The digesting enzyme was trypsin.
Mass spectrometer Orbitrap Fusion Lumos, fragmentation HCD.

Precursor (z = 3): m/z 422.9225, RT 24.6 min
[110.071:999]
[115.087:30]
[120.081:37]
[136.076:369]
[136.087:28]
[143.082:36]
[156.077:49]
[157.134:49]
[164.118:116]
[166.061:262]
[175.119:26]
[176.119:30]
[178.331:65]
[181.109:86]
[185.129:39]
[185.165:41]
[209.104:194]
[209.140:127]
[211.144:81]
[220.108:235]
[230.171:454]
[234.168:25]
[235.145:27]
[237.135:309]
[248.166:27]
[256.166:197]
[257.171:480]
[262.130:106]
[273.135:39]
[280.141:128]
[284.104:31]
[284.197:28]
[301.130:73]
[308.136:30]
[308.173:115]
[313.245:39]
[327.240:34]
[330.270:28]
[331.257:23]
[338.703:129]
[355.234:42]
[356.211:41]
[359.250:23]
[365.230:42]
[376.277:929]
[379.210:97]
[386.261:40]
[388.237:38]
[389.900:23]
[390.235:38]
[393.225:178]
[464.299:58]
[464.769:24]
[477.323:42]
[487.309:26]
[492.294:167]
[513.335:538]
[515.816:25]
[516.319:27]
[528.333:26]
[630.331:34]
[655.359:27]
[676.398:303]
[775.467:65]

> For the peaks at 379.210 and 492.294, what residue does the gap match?
The gap amounts to 113.084; the matching residue is leucine or isoleucine (L/I) at residue mass 113.084.

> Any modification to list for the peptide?
Yes, the following: a TMT 6/10/11-plex tag on K9.

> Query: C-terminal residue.
Lysine (K).

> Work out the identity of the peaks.
- y(1), 376.277
- y(2), 513.335
- y(2)(2+), 257.171
- y(3), 676.398
- y(3)(2+), 338.703
- y(4), 775.467
- y(4)(2+), 388.237
- y(7)(2+), 515.816
- y(8)(3+), 389.900
- b(2), 237.135
- b(3), 308.173
- b(4), 379.210
- b(5), 492.294
- y(1)-17, 359.250
- a(2), 209.140
- a(5), 464.299
- internal AA-28, 115.087
- internal AA, 143.082
- internal AL-28, 157.134
- internal HA-28, 181.109
- internal AL, 185.129
- internal HA, 209.104
- internal AAL, 256.166
- internal YH-28, 273.135
- internal HAA, 280.141
- internal ALV, 284.197
- internal YH, 301.130
- internal AALV, 355.234
- internal HAAL, 393.225
- immonium H, 110.071
- immonium Y, 136.076
- tag ion, 230.171
- y(7)(2+) isotope, 516.319

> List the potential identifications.
- VHAALVYHK(+229.16)	high, 99%